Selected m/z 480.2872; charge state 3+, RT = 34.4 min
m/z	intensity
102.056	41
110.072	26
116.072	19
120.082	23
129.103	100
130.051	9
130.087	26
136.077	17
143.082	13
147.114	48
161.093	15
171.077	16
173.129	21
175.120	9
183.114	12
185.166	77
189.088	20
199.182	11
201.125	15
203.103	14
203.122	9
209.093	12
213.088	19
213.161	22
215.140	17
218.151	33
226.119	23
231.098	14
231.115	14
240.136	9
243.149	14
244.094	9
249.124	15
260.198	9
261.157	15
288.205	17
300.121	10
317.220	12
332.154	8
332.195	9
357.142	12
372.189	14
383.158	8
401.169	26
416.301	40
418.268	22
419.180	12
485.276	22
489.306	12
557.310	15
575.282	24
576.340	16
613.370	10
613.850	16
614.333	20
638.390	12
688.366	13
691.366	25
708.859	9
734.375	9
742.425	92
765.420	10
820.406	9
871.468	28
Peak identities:
- 129.103: y1-18
- 742.425: y6
- 185.166: a2
- 147.114: y1
- 102.056: immonium E
- 416.301: y3
- 871.468: y7
- 130.087: y1-17
- 213.161: b2
- 485.276: LNKE internal
- 613.850: y10(2+)
- 557.310: y9(2+)
- 372.189: NKE internal
Proposed sequence: VLLNKEPNDIRK
How sure: 99%
Runners-up: nothing close
PTMs: none
Elemental formula: C63H111N19O19
Theoretical neutral mass: 1437.8304 Da
Precursor error: +6.5 ppm
Cleavages seen: 6 of 11
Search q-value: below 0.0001
Neutral mass: 1437.840 Da
Stretches of unproven order: V1-L2, N4-K5, P7-D9, I10-R11

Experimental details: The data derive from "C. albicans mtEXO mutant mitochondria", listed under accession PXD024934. Species: Candida albicans. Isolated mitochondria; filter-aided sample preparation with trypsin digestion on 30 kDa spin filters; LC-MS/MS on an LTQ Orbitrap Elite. Sample conditions: material: isolated mitochondria; extract: FASP trypsin digest. Protease: trypsin. Fragmentation was carried out by HCD, with LTQ Orbitrap Elite as the instrument.